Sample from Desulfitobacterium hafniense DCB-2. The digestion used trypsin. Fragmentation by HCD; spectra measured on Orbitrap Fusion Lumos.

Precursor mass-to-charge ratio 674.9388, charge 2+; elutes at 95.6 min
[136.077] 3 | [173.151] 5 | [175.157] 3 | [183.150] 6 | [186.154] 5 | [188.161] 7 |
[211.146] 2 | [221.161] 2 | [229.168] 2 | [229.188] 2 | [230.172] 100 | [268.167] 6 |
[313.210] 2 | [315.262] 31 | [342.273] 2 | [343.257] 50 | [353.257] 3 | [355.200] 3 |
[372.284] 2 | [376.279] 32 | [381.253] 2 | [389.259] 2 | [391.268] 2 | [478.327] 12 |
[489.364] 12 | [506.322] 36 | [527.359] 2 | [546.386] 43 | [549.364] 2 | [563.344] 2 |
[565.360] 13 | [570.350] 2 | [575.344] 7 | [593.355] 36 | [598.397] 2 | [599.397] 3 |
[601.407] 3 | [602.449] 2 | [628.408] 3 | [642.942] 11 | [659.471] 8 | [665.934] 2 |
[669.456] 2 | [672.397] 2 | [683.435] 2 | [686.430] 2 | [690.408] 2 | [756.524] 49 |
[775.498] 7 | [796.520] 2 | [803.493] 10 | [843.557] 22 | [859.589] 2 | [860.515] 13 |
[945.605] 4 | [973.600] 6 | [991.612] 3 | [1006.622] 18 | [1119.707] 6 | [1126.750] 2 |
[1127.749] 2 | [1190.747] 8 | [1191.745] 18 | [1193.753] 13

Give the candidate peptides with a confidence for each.
[TMT6plex]-LYSPIGLK[TMT6plex]
Posterior probability: 99%

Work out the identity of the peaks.
376.279: y1
489.364: y2
546.386: y3
659.471: y4
756.524: y5
843.557: y6
1006.622: y7
343.257: b1
506.322: b2
593.355: b3
690.408: b4
803.493: b5
860.515: b6
973.600: b7
575.344: b3-18
672.397: b4-18
315.262: a1
478.327: a2
565.360: a3
775.498: a5
945.605: a7
665.934: precursor-18^2
183.150: int. PI-28
211.146: int. PI
268.167: int. PIG
355.200: int. SPIG
381.253: int. PIGL
136.077: Y immonium
230.172: intact tag